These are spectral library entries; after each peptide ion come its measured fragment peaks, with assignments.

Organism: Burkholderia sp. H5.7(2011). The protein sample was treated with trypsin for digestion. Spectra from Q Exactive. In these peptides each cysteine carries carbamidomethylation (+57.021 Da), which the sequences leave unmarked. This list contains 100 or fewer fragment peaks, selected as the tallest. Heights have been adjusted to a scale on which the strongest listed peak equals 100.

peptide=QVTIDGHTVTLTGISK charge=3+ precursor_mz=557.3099
{120.081, 31}
{129.103, 55} <y1-H2O>
{130.087, 16} <y1-NH3>
{138.092, 6}
{143.118, 10}
{147.113, 27} <y1>
{155.119, 9}
{157.134, 15}
{158.093, 6}
{169.133, 8}
{171.114, 6}
{173.129, 12}
{175.119, 13}
{182.129, 33}
{183.113, 65}
{185.129, 15}
{185.166, 6}
{187.144, 100}
{195.089, 12}
{197.129, 8}
{199.181, 12}
{200.140, 48} <a2>
{201.124, 15}
{210.124, 16} <b2-H2O>
{211.109, 10} <b2-NH3>
{213.088, 5}
{215.139, 43}
{216.134, 13} <y2-H2O>
{228.135, 11} <b2>
{229.120, 5}
{234.145, 56} <y2>
{260.198, 6}
{289.162, 8}
{301.164, 5}
{310.114, 11} <int. DGH>
{311.171, 7} <b3-H2O>
{312.155, 14} <b3-NH3>
{328.225, 8}
{342.128, 12}
{353.186, 10}
{367.184, 8} <b7-H2O++>
{376.194, 27} <b7++>
{379.237, 8}
{381.136, 9}
{388.230, 11}
{395.207, 8} <int. GHTV>
{404.254, 16} <y4>
{408.702, 10}
{411.163, 7} <int. DGHT>
{417.709, 7} <b8-H2O++>
{418.210, 10}
{475.263, 29}
{496.254, 8}
{501.313, 8}
{505.300, 19} <y5>
{508.762, 6}
{509.267, 8}
{518.270, 8}
{519.803, 6} <y10-H2O++>
{520.301, 10}
{524.249, 6}
{528.325, 6}
{528.808, 6} <y10++>
{529.312, 11}
{539.284, 9} <b5-H2O>
{540.294, 10}
{545.637, 25}
{548.312, 7} <y11-H2O++>
{548.814, 12}
{551.640, 9} <precursor-NH3+++>
{588.350, 10}
{596.304, 13} <b6-H2O>
{601.318, 23}
{605.825, 10} <y12-H2O++>
{606.326, 31}
{614.830, 15} <y12++>
{615.331, 32}
{618.383, 10} <y6>
{646.354, 8}
{662.870, 8}
{671.875, 15}
{702.362, 9}
{706.358, 7}
{713.396, 18}
{719.431, 28} <y7>
{721.900, 8} <y14++>
{722.399, 28}
{743.423, 16}
{744.426, 20}
{755.406, 16}
{764.405, 7}
{818.505, 18} <y8>
{819.502, 18} <y8 13C>
{844.490, 8}
{919.549, 20} <y9>
{920.551, 26}
{930.492, 10}
{938.585, 9}
{1001.519, 6}
{1229.652, 6}
Confidence: 99%

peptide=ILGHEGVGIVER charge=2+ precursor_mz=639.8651
{101.072, 1}
{102.055, 1} <imm(E)>
{110.072, 34} <imm(H)>
{115.087, 1}
{122.072, 1}
{129.103, 8}
{130.087, 1}
{136.075, 1}
{138.066, 1}
{141.103, 1}
{147.113, 4}
{150.067, 1}
{157.134, 1}
{158.093, 2} <y1-NH3>
{167.093, 19} <int. GH-CO>
{169.098, 2}
{171.114, 1} <int. LG>
{175.119, 26} <y1>
{178.062, 8}
{178.135, 5}
{195.088, 38} <int. GH>
{199.181, 37} <a2>
{199.202, 1}
{201.124, 2} <int. VE-CO>
{206.130, 1}
{207.707, 1}
{207.730, 5}
{227.175, 12} <b2>
{229.119, 1} <int. VE>
{239.115, 4} <int. HE-CO>
{240.136, 1}
{249.099, 1} <int. HE-H2O>
{267.109, 11} <int. HE>
{269.125, 1}
{280.178, 1}
{284.197, 3} <b3>
{287.136, 3} <y2-NH3>
{290.162, 1}
{291.218, 3}
{296.138, 3}
{303.669, 3}
{304.161, 5} <y2>
{306.120, 4} <int. GHE-H2O>
{308.172, 11} <int. LGH>
{319.214, 4}
{324.131, 19} <int. GHE>
{336.168, 1}
{381.155, 3} <int. GHEG>
{386.208, 1} <y3-NH3>
{393.262, 23} <a4>
{403.229, 9} <y3>
{409.224, 1}
{421.257, 15} <b4>
{423.202, 3} <int. HEGV>
{437.217, 9} <int. LGHE>
{452.230, 1}
{480.213, 6}
{480.755, 1}
{489.259, 1} <y9-H2O++>
{494.239, 2}
{498.268, 55} <y9++>
{509.257, 21}
{515.260, 1}
{516.315, 4} <y4>
{517.772, 9} <y10-H2O++>
{522.303, 7} <a5>
{526.779, 66} <y10++>
{550.300, 17} <b5>
{565.306, 1}
{573.337, 41} <y5>
{574.331, 13}
{574.818, 3}
{575.327, 1}
{583.321, 35} <y11++>
{588.319, 1}
{589.307, 1} <b6-H2O>
{593.304, 5}
{607.320, 4} <b6>
{622.349, 5}
{630.857, 10} <precursor-H2O++>
{650.325, 1}
{672.407, 12} <y6>
{678.396, 3} <a7>
{706.391, 7} <b7>
{707.385, 1}
{712.409, 3}
{729.426, 100} <y7>
{733.431, 1}
{763.416, 4} <b8>
{840.454, 9} <y8-H2O>
{858.470, 98} <y8>
{876.492, 5} <b9>
{879.454, 1}
{975.563, 1} <b10>
{995.528, 8} <y9>
{1034.546, 1} <y10-H2O>
{1052.550, 57} <y10>
{1104.598, 1} <b11>
{1165.639, 5} <y11>
Confidence: 99%

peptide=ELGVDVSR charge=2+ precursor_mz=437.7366
{69.071, 1}
{70.066, 18}
{72.082, 83} <imm(V)>
{74.061, 14}
{75.056, 1}
{84.045, 11} <imm(E-H2O)>
{84.081, 18}
{86.097, 87} <imm(L/I)>
{87.056, 2}
{88.040, 2} <imm(D)>
{98.097, 1}
{101.072, 8}
{101.108, 1}
{102.055, 10} <a1>
{110.072, 12}
{112.087, 2} <imm(R-NH3)>
{115.087, 2}
{116.071, 1}
{117.066, 2}
{120.081, 8}
{127.087, 2}
{129.067, 5}
{129.103, 63} <int. GV-CO>
{130.087, 4}
{136.076, 7}
{141.066, 4}
{143.118, 10} <int. LG-CO>
{144.078, 1}
{147.113, 6}
{157.097, 11} <int. GV>
{157.110, 1} <y1-H2O>
{157.134, 2}
{158.093, 4} <y1-NH3>
{159.077, 5}
{170.117, 1}
{171.113, 6} <int. LG>
{173.128, 2}
{175.119, 30} <y1>
{175.137, 1}
{183.113, 1}
{185.165, 2}
{186.125, 1}
{187.072, 4}
{187.108, 5} <int. VS>
{187.144, 41}
{197.109, 2}
{197.129, 33}
{198.130, 1}
{201.123, 1}
{213.087, 1}
{215.104, 2} <int. VD>
{215.139, 65} <a2>
{216.136, 7}
{225.123, 22} <b2-H2O>
{226.119, 1}
{243.132, 7} <b2>
{245.125, 9} <y2-NH3>
{246.158, 1}
{254.150, 4}
{255.145, 4}
{260.141, 2}
{262.151, 17} <y2>
{272.124, 9} <int. GVD>
{272.172, 2}
{282.143, 1} <b3-H2O>
{284.161, 1}
{300.156, 2} <b3>
{303.678, 5}
{308.162, 1} <y6-NH3++>
{312.156, 1}
{322.187, 2}
{331.151, 1}
{343.206, 2} <y3-H2O>
{353.219, 16}
{361.220, 38} <y3>
{380.235, 2}
{381.214, 2} <b4-H2O>
{398.729, 1}
{410.287, 2}
{419.724, 2}
{431.259, 4}
{458.235, 4} <y4-H2O>
{459.223, 2} <y4-NH3>
{459.929, 2}
{476.247, 100} <y4>
{488.278, 2}
{500.279, 1}
{530.334, 2}
{543.364, 2}
{546.291, 2}
{575.314, 12} <y5>
{590.316, 1}
{598.367, 2}
{614.328, 2} <y6-H2O>
{615.310, 2} <y6-NH3>
{631.324, 7}
{632.337, 82} <y6>
{659.392, 2}
{660.330, 28}
{745.423, 4} <y7>
Confidence: 99%

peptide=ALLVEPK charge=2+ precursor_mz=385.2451
{70.066, 14} <imm(P)>
{72.082, 6} <imm(V)>
{84.081, 6} <imm(K-NH3)>
{86.097, 100} <imm(L/I)>
{101.108, 1} <imm(K)>
{110.072, 2}
{120.081, 3}
{129.102, 9} <y1-H2O>
{130.087, 2} <y1-NH3>
{136.076, 11}
{138.055, 1}
{147.113, 7} <y1>
{157.134, 91} <a2>
{169.134, 3}
{175.119, 10}
{185.129, 31} <b2>
{185.165, 9} <int. LV-CO>
{197.130, 2}
{199.181, 6} <int. LL-CO>
{201.124, 2} <int. VE-CO>
{208.588, 2}
{209.093, 1}
{213.160, 9} <int. LV>
{226.155, 11} <y2-H2O>
{227.177, 2} <int. LL>
{229.118, 3} <int. VE>
{244.166, 83} <y2>
{255.146, 1}
{271.177, 5}
{272.172, 2}
{293.184, 3} <y5++>
{298.214, 3} <b3>
{342.203, 2} <int. LVE>
{345.224, 4}
{355.198, 26} <y3-H2O>
{373.208, 7} <y3>
{417.246, 1}
{435.240, 2}
{444.295, 2}
{472.277, 20} <y4>
{541.345, 5}
{548.318, 1}
{585.361, 42} <y5>
{605.343, 4}
{698.443, 1} <y6>
Confidence: 99%

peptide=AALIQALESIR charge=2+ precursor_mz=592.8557
{84.045, 2} <imm(E-H2O)>
{84.081, 3}
{86.097, 89} <imm(L/I)>
{101.071, 6} <imm(Q)>
{110.072, 2}
{115.087, 6} <a2>
{120.081, 5}
{129.103, 6}
{131.118, 3}
{136.076, 2}
{143.082, 13} <b2>
{157.134, 3} <int. AL-CO>
{159.093, 2}
{173.129, 11} <int. SI-CO>
{175.119, 12} <y1>
{185.129, 3} <int. AL>
{199.181, 18} <int. LI-CO>
{200.104, 2} <int. QA>
{201.124, 2} <int. SI>
{211.144, 16}
{227.176, 5} <int. LI>
{228.172, 1} <a3>
{242.150, 7} <int. IQ>
{256.166, 63} <b3>
{271.141, 2}
{271.178, 2} <y2-NH3>
{288.204, 3} <y2>
{298.213, 2} <int. ALI>
{303.650, 1}
{313.186, 5} <int. IQA>
{322.188, 5}
{327.205, 2}
{341.255, 8} <a4>
{355.234, 3} <int. LIQ>
{369.249, 7} <b4>
{375.235, 14} <y3>
{384.224, 3}
{399.728, 9} <y7-H2O++>
{408.733, 2} <y7++>
{426.276, 2}
{438.235, 2}
{455.263, 2}
{497.310, 2} <b5>
{504.278, 15} <y4>
{568.352, 3} <b6>
{614.328, 4}
{617.363, 24} <y5>
{683.355, 2}
{688.400, 62} <y6>
{798.446, 10} <y7-H2O>
{799.432, 18} <y7-NH3>
{816.459, 100} <y7>
{857.522, 2}
{894.507, 2}
{929.542, 39} <y8>
{1042.624, 8} <y9>
Confidence: 99%

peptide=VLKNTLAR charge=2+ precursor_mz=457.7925
{69.558, 1}
{70.066, 29}
{72.081, 56} <imm(V)>
{74.061, 15} <imm(T)>
{84.045, 5}
{84.081, 40} <imm(K-NH3)>
{86.097, 82} <imm(L/I)>
{87.056, 4} <imm(N)>
{88.039, 2}
{101.071, 2}
{101.108, 2} <imm(K)>
{110.071, 5}
{113.034, 4}
{115.086, 2}
{129.066, 9}
{129.102, 100}
{130.086, 6}
{136.075, 1}
{143.117, 2}
{147.113, 16}
{158.092, 2} <y1-NH3>
{159.076, 1}
{167.081, 1}
{169.133, 19}
{171.076, 5}
{171.113, 2}
{175.118, 14} <y1>
{181.060, 2}
{183.149, 2}
{184.107, 1}
{185.165, 63} <a2>
{187.144, 4}
{188.101, 2} <int. NT-CO>
{197.128, 13}
{198.088, 2} <int. NT-H2O>
{199.071, 2}
{201.124, 1}
{204.134, 5}
{208.221, 2}
{208.243, 4}
{212.102, 6}
{213.160, 12} <b2>
{216.097, 12} <int. NT>
{226.119, 7}
{242.186, 13} <int. LK>
{244.128, 7}
{246.154, 4} <y2>
{246.181, 1}
{262.139, 75}
{275.170, 6}
{299.134, 1}
{303.654, 1}
{312.154, 29}
{330.168, 8}
{342.709, 2} <y6-H2O++>
{343.203, 17} <y6-NH3++>
{351.667, 2}
{351.716, 55} <y6++>
{359.238, 6} <y3>
{361.208, 12}
{370.205, 1}
{371.187, 5}
{385.159, 1}
{388.253, 2}
{393.728, 2}
{408.258, 36} <y7++>
{413.742, 2}
{440.252, 8}
{448.778, 2}
{449.266, 6}
{455.295, 2} <b4>
{460.287, 19} <y4>
{474.221, 1}
{556.319, 4} <y5-H2O>
{557.302, 7} <y5-NH3>
{570.282, 1}
{574.330, 97} <y5>
{578.787, 5}
{603.282, 2}
{612.339, 2}
{645.362, 2}
{685.391, 6} <y6-NH3>
{687.397, 2}
{702.424, 85} <y6>
{713.395, 2}
{786.464, 2}
{815.509, 13} <y7>
Confidence: 99%